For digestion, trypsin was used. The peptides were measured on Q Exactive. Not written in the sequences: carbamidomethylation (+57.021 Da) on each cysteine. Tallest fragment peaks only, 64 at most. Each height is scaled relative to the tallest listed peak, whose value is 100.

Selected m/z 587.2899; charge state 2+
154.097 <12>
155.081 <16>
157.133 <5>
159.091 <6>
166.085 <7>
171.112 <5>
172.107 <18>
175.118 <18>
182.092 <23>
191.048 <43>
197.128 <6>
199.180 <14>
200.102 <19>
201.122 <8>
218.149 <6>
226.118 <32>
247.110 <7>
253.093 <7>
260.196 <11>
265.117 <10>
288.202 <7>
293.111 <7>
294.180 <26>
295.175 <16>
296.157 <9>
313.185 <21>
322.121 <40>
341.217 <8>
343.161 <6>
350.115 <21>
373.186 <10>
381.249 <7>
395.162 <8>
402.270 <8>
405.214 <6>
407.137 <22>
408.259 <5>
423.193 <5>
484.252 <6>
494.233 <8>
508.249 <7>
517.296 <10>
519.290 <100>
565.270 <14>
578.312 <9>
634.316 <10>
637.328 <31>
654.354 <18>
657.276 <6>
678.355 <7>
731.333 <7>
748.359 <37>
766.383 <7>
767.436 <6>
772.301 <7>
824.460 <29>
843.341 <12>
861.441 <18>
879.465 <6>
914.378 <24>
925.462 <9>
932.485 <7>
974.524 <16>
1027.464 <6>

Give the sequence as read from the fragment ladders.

The precursor at m/z 587.2899 with charge 2+ has a neutral mass of 1172.565 Da.

y ladder from the C-terminus, baseline water + proton = 19.018:
y2 260.196: +241.178 = a gap that could be K + L/I
y4 402.270: +142.074 = a mass that would fit A + A
y5 517.296: +115.026 = D
y6 654.354: +137.058 = H
y7 767.436: +113.082 = L/I
y8 824.460: +57.024 = G
Gap between the last y ion and the whole peptide (MH+): 349.11 = an unresolved gap

b series, read from the N-terminus, starting from a proton (1.007):
b(n) 350.115: +349.108 = an unresolved gap
b(n) 407.137: +57.022 = G
b(n) 657.276: +250.139 = a gap that could be H + L/I
b(n) 772.301: +115.025 = D
b(n) 843.341: +71.040 = A
b(n) 914.378: +71.037 = A
b(n) 1027.464: +113.086 = L/I
Subtracting water and the last b ion from MH+: 128.10 = K

Combined: [349.108]GLHDAALK. These steps give only the mass of each gap. L stands for leucine or isoleucine, which have the same mass.

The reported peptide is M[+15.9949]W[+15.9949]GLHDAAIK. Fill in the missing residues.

M[+15.9949]W[+15.9949] accounts for the 349.108 gap (calc. 349.110).
The whole peptide comes to 1172.565 Da, against 1172.565 measured.

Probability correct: 90%
Labelled peaks: {"260.196": "y2", "402.270": "y4", "517.296": "y5", "654.354": "y6", "767.436": "y7", "824.460": "y8", "350.115": "b2", "407.137": "b3", "657.276": "b5", "772.301": "b6", "843.341": "b7", "914.378": "b8", "1027.464": "b9", "637.328": "y6-NH3", "322.121": "a2", "373.186": "int. W[+15.9949]GL", "395.162": "int. HDAA", "159.091": "immonium W"}